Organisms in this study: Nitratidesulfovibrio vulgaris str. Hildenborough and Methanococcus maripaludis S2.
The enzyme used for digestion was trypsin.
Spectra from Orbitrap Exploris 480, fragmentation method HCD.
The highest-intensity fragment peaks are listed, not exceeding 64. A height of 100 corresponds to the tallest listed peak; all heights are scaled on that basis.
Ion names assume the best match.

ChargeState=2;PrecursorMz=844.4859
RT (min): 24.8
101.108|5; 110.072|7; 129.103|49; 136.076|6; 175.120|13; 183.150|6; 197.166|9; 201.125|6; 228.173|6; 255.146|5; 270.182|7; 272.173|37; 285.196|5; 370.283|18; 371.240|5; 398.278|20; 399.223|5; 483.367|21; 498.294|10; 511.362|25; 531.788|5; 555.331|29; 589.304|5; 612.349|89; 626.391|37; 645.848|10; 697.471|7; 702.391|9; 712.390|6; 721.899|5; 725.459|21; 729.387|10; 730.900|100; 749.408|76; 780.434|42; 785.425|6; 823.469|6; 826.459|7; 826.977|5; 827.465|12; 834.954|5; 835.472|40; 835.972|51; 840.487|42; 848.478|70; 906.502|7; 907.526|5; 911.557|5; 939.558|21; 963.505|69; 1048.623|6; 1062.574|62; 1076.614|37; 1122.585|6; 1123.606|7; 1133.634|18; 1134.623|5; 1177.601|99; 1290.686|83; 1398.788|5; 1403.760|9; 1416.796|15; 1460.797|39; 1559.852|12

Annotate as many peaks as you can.
y_1 +R 175.120 | y_2 +P 272.173 | y_3 +V 371.240 | y_5 +PS 555.331 | y_6 +G 612.349 | y_7 +H 749.408 | y_8 +V 848.478 | y_9 +D 963.505 | y_10 +V 1062.574 | y_10++ 531.788 | y_11 +D 1177.601 | y_11++ 589.304 | y_12 +L 1290.686 | y_12++ 645.848 | y_13 +L 1403.760 | y_13++ 702.391 | y_14 +G 1460.797 | y_14++ 730.900 | y_15 +V 1559.852 | y_15++ 780.434 | b_2 +KV 228.173 | b_3 +G 285.196 | b_4 +L 398.278 | b_5 +L 511.362 | b_6 +D 626.391 | b_7 +V 725.459 | b_8 +D 840.487 | b_9 +V 939.558 | b_10 +H 1076.614 | b_11 +G 1133.634 | b_14 +PSV 1416.796 | y_2-NH3 255.146 | y_14-H2O++ 721.899 | b_14-H2O 1398.788 | a_1 101.108 | a_4 370.283 | a_5 483.367 | a_9 911.557 | a_10 1048.623 | precursor-H2O++ 835.472 | precursor-NH3++ 835.972 | int VGL 270.182 | int GLLD 399.223 | imm. H 110.072

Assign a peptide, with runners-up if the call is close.
KVGLLDVDVHGPSVPR
Confidence in the match: secure

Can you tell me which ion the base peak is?
The identity of the m/z 730.900 peak is y_14++: the last 14 residues (GLLDVDVHGPSVPR), charge 2+.

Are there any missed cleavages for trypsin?
Yes, 1: after K1.

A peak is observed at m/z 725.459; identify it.
The peak at m/z 725.459 belongs to b_7, i.e. the first 7 residues (KVGLLDV), charge 1+.